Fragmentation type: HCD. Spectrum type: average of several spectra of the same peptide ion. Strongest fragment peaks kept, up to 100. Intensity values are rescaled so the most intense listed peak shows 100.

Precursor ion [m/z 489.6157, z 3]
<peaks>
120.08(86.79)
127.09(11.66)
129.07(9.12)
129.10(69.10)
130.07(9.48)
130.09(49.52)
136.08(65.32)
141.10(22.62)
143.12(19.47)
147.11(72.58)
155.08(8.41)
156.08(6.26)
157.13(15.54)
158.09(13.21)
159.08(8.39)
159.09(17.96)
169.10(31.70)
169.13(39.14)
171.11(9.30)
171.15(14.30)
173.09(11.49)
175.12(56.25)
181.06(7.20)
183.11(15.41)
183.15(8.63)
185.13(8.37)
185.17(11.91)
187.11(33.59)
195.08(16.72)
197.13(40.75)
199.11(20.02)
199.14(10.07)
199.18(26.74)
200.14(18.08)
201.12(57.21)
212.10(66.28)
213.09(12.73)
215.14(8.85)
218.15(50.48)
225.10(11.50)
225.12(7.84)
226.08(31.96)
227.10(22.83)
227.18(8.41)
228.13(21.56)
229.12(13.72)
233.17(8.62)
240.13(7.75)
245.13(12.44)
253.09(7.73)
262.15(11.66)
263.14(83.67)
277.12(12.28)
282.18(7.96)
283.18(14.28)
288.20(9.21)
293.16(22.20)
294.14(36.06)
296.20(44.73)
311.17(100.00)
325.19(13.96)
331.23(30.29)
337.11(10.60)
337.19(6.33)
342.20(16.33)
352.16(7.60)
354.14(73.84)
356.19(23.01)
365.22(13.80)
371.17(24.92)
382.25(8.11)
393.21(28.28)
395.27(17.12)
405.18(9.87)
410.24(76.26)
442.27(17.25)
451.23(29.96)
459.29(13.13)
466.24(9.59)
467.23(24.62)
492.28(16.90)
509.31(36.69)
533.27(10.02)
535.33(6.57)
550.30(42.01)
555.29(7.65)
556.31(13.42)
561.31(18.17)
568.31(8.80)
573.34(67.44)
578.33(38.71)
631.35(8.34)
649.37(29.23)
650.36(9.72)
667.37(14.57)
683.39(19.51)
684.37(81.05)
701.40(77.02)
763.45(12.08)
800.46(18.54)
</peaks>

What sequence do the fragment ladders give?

Precursor record: m/z 489.6157 | charge 3+ | neutral mass 1465.825 Da.

Starting from water plus a proton (19.018), the y series reads from the C-terminus:
y1 147.11: +128.09 = K
y2 218.15: +71.04 = A
y3 331.23: +113.08 = L/I
y4 459.29: +128.06 = Q
y5 573.34: +114.05 = N
y6 701.40: +128.06 = Q
y7 800.46: +99.06 = V
From the last y ion up to MH+: 666.37 = residues not identified by this step

b ladder, starting at 1.007 for a proton, read from the N-terminus:
b2 212.10: +211.09 = perhaps N + P (order unknown)
b3 311.17: +99.07 = V
b4 410.24: +99.07 = V
b5 509.31: +99.07 = V

The complement of y 800.46 lies 158.07 from b 509.31: perhaps A + S, or G + T (order unknown)

That gives [211.09 Da]VVV[158.07 Da]VQNQLAK; these steps do not settle the rest. Mass does not tell L from I, so L stands for either.

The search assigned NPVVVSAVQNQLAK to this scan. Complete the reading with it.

211.09 Da is NP, whose residues add up to 211.096.
158.07 Da is SA, whose residues add up to 158.069.
Peptide mass: 1465.825 Da (calculated).

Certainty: 0.99
What each peak is: b3 (311.17) | y6-NH3 (684.37) | y6 (701.40) | b4 (410.24) | y1 (147.11) | y1-H2O (129.10) | y5 (573.34) | b2 (212.10) | y2-NH3 (201.12) | y2 (218.15) | y1-NH3 (130.09) | PVV internal (296.20) | PV internal (197.13) | PV-CO internal (169.13) | b6-H2O (578.33) | b5 (509.31) | b3-NH3 (294.14) | VS internal (187.11) | VS-H2O internal (169.10) | y3 (331.23) | b7-H2O (649.37) | b4-NH3 (393.21) | QNQ internal (371.17) | NQL internal (356.19) | b3-H2O (293.16) | VQ internal (228.13) | AV-CO internal (143.12) | y7 (800.46) | y2-H2O (200.14) | y4-NH3 (442.27) | PVVV internal (395.27) | b5-NH3 (492.28) | b2-NH3 (195.08) | LA-CO internal (157.13) | VV-CO internal (171.15) | a3 (283.18) | y5-NH3 (556.31) | y4 (459.29) | VV internal (199.14) | b7-H2O 13C (650.36) | AV internal (171.11) | SA internal (159.08) | LA internal (185.13) | a4 (382.25)